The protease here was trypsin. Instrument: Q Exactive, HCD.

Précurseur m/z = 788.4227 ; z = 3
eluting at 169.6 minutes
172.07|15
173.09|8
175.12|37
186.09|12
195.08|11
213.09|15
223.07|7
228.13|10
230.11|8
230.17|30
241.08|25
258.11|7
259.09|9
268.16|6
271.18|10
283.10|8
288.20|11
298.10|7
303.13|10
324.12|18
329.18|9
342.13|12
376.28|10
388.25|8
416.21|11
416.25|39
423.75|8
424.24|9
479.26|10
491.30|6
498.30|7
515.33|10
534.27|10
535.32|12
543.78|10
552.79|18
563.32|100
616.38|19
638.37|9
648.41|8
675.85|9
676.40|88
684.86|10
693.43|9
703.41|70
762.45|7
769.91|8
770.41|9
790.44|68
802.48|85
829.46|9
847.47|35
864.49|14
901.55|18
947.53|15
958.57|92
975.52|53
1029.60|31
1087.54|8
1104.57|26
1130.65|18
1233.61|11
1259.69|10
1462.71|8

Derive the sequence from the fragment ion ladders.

The precursor at m/z 788.4227, charge 3+, has a neutral mass of 2362.246 Da.

y series | from C-terminus | start H2O + H+ (19.018):
y1 175.12: +156.10 = R
y2 288.20: +113.08 = L/I
y4 515.33: +227.13 = a gap consistent with A + R, or L/I + N, or Q + V
y5 616.38: +101.05 = T
y6 703.41: +87.03 = S
y7 802.48: +99.07 = V
y8 901.55: +99.07 = V
y9 958.57: +57.02 = G
y10 1029.60: +71.03 = A
y11 1130.65: +101.05 = T
y12 1259.69: +129.04 = E
What remains between the final y ion and the whole peptide (MH+)? 1103.56 = a gap that this step does not resolve

b-ion series, N-terminus onward, starting at 1.007 (a proton):
b1 416.25: +415.24 = W with the terminal +229.16
b2 563.32: +147.07 = F
b3 676.40: +113.08 = L/I
b4 790.44: +114.04 = N
b5 847.47: +57.03 = G
b6 975.52: +128.05 = Q
b7 1104.57: +129.05 = E
b8 1233.61: +129.04 = E
b? 1462.71: +229.10 = a gap consistent with Q + T

Partial sequence: (+229.16)-WFLNGQEETAGVVST<227.13>LR. Read L as L or I.

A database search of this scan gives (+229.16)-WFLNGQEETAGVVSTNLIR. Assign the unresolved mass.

227.13 = NL (calculated 227.127)
Its calculated mass is 2362.248 Da, and the precursor gives 2362.246.

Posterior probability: 0.99
Ion assignments: [(563.32, "b2"), (958.57, "y9"), (676.40, "b3"), (802.48, "y7"), (703.41, "y6"), (790.44, "b4"), (975.52, "b6"), (416.25, "b1"), (175.12, "y1"), (847.47, "b5"), (1029.60, "y10"), (230.17, "tag ion"), (1104.57, "b7"), (241.08, "int. EE-H2O"), (616.38, "y5"), (901.55, "y8"), (1130.65, "y11"), (947.53, "a6"), (172.07, "int. NG"), (186.09, "int. GQ"), (535.32, "a2"), (416.21, "int. STNL"), (288.20, "y2"), (1233.61, "b8"), (515.33, "y4"), (303.13, "int. STN"), (228.13, "int. LN"), (1259.69, "y12"), (271.18, "y2-NH3"), (329.18, "int. TNL"), (259.09, "int. EE"), (829.46, "b5-H2O"), (388.25, "a1"), (173.09, "int. TA"), (648.41, "a3"), (230.11, "int. TAG"), (1087.54, "b7-NH3"), (1462.71, "b11"), (258.11, "int. QE"), (498.30, "y4-NH3"), (762.45, "a4")]